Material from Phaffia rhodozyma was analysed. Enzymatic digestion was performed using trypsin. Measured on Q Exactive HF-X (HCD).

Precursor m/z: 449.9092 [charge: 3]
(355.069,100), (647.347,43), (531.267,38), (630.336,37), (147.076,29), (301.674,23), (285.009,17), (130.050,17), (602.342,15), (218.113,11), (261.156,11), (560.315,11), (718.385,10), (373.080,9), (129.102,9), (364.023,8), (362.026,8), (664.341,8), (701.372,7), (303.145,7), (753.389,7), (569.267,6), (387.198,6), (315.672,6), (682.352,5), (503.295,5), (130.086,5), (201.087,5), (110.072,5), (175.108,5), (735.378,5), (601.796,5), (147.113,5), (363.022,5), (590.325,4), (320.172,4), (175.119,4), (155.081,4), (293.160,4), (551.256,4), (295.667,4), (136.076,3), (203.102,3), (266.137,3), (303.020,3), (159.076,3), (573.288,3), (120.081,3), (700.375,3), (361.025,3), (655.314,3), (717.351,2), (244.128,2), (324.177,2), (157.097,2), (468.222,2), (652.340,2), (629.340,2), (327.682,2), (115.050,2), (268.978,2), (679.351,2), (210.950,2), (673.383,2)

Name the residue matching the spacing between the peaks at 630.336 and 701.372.
Peak-to-peak difference 71.036; matches alanine (A), residue mass 71.037.

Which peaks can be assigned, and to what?
- 129.102: y1-H2O
- 130.086: y1-NH3
- 136.076: imm. Y
- 147.113: y1
- 244.128: y3-NH3
- 261.156: y3
- 266.137: b4++
- 303.145: b2-NH3
- 315.672: b5++
- 320.172: b2
- 324.177: y6++
- 387.198: int SGK(+114.04)
- 503.295: y4
- 531.267: b4
- 560.315: y5
- 602.342: a5
- 629.340: y6-H2O
- 630.336: b5
- 647.347: y6
- 673.383: a6
- 700.375: y7-H2O
- 701.372: b6
- 718.385: y7

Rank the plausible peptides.
YRPNVASGK(+114.04)GGK
P(correct): 0.99

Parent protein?
chitin synthase (A0A0F7SY79), residues 561 to 572.

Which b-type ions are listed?
b2, b4, b5 and b6.